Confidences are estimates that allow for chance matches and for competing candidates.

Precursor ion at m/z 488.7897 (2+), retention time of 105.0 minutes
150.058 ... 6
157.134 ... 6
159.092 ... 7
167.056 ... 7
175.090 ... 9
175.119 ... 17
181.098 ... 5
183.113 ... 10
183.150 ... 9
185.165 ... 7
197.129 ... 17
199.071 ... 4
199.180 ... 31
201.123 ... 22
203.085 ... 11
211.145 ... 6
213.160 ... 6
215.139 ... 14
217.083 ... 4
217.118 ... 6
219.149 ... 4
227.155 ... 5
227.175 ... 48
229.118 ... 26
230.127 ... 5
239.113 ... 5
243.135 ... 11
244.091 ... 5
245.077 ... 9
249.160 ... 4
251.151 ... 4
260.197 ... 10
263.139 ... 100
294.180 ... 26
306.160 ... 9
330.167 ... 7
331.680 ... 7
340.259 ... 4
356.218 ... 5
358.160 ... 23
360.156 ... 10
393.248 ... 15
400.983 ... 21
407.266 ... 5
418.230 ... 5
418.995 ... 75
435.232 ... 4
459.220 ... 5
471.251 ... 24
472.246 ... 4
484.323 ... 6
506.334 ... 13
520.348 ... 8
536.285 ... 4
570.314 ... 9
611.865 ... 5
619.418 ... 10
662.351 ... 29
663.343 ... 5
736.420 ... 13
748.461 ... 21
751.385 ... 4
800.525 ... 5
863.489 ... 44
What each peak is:
- a2+, 201.12
- b2+, 229.12
- y2+, 294.18
- a3+, 330.17
- int EII, 356.22
- b3+, 358.16
- y3+, 393.25
- b4+, 471.25
- y4+, 506.33
- y5+, 619.42
- y6+, 748.46
- y7+, 863.49
Best match: IDEIIVFK - 0.99
Modified residues: none; Formula: C47H77N9O13; Calculated monoisotopic mass: 975.5641 Da; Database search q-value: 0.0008

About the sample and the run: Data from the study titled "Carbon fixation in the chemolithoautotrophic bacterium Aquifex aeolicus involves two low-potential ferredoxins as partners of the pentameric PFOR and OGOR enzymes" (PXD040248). The origin of the sample is Aquifex aeolicus. The sample: strain: VF5; material: cells; medium: SME mineral medium with thiosulfate under H2/CO2; time: late exponential phase; extract: total protein extract (5% SDS), S-Trap digestion. Proteolytic enzyme: trypsin. Which instrument and fragmentation? Q Exactive and HCD.